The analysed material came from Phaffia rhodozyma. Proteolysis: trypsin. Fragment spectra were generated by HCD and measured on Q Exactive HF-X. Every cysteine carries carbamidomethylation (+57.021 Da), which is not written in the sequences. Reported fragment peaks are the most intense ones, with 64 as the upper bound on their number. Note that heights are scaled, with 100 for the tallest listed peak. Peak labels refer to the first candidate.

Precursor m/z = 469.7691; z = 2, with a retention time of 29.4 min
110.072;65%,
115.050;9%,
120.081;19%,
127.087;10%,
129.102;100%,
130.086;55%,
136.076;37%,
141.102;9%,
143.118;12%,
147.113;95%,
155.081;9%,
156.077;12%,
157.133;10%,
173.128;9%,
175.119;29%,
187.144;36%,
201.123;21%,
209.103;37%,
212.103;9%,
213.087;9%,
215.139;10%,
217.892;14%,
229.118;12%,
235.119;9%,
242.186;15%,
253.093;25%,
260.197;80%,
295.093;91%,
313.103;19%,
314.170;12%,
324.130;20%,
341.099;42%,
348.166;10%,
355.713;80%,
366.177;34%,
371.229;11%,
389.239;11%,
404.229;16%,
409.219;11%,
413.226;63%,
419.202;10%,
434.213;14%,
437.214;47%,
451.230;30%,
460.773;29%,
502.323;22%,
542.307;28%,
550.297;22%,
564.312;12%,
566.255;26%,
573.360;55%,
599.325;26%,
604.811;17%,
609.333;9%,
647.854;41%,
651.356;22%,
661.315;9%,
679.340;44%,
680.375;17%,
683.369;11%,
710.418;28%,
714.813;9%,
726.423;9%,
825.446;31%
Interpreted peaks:
ion	m/z
y1 +K	147.113
y2 +L	260.197
y3 +E	389.239
y4 +I	502.323
y5 +A	573.360
y6 +H	710.418
y6++	355.713
y7 +D	825.446
y7++	413.226
b2 +ID	229.118
b3 +H	366.177
b4 +A	437.214
b5 +I	550.297
b6 +E	679.340
y1-H2O	129.102
y1-NH3	130.086
y2-H2O	242.186
y3-H2O	371.229
b3-H2O	348.166
b4-H2O	419.202
a2	201.123
a4	409.219
internal-HA	209.103
internal-DH	253.093
internal-AIE	314.170
internal-DHA	324.130
internal-HAIE	451.230
immonium H	110.072
Ranking:
- IDHAIELK - 0.99
Molecular formula: C42H71N11O13; Mass error: +0.4 ppm; Intensity explained: 60%; Cleavages seen: 7 of 7; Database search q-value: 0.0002; Measured neutral mass: 937.524 Da